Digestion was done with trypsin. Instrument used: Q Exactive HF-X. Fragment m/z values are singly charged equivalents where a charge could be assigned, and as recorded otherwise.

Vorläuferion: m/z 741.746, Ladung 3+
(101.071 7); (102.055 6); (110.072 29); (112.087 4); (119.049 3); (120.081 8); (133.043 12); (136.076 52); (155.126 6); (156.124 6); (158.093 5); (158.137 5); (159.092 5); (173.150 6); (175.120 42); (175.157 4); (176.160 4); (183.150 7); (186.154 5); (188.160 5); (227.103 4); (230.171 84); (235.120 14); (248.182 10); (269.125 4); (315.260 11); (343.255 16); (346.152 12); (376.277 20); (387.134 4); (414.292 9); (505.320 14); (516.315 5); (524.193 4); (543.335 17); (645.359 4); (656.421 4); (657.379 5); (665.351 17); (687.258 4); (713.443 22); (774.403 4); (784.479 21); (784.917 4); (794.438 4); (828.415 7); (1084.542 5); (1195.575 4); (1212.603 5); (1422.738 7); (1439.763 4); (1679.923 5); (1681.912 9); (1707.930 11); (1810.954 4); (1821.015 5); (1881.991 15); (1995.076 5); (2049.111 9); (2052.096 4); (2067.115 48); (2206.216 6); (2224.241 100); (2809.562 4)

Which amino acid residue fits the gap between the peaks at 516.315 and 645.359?
The spacing of 129.044 matches glutamate (E), whose residue mass is 129.043.

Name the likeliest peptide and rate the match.
[TMT6plex]-LAEIGAPIQGNREELVER - 0.99

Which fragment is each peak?
175.120	y1
516.315	y4
645.359	y5
774.403	y6
1439.763	y12
343.255	b1
414.292	b2
543.335	b3
656.421	b4
713.443	b5
784.479	b6
1707.930	b14
1821.015	b15
2049.111	b17
158.093	y1-NH3
1084.542	y9-NH3
1212.603	y10-NH3
1422.738	y12-NH3
315.260	a1
1679.923	a14
101.071	imm Q
102.055	imm E
112.087	imm R-NH3
230.171	tag ion

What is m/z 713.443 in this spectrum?
m/z 713.443 is due to b5, that is, the first 5 residues (LAEIG), charge 1+.

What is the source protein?
Splicing factor 3B subunit 2 (SF3B2, Q13435), residues 36 to 53.